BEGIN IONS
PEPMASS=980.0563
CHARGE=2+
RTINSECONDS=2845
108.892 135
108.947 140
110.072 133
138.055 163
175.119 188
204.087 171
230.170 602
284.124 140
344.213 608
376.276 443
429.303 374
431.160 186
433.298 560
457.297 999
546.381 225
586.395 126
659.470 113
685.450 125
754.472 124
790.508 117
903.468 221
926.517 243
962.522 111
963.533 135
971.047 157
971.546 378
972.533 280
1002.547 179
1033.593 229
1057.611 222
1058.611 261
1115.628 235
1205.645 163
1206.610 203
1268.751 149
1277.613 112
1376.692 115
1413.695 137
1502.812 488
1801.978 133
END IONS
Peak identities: 376.276 = y(1), 433.298 = y(2), 546.381 = y(3), 659.470 = y(4), 790.508 = y(5), 1033.593 = y(7), 1205.645 = y(9), 1502.812 = y(12), 344.213 = b(1), 457.297 = b(2), 754.472 = b(5), 926.517 = b(7), 429.303 = a(2), 971.047 = precursor-H2O(2+), 971.546 = precursor-NH3(2+), 230.170 = cleaved tag
Match: (tmt)-NLPSLGDNEMLIGK(tmt) (confident, 99%)
PTMs: a TMT 6/10/11-plex tag on the N-terminus and a TMT 6/10/11-plex tag on K14; Theoretical neutral mass: 1958.0912 Da; Precursor error: +3.5 ppm; Share of listed intensity explained: 59%; Backbone bonds with an ion: 9 of 13; Organism: Rattus norvegicus; Neutral mass: 1958.098 Da

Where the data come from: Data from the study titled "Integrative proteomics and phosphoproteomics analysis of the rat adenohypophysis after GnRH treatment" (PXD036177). Source species: Rattus norvegicus. Digest: trypsin. Acquisition details: instrument Q Exactive HF, fragmentation HCD.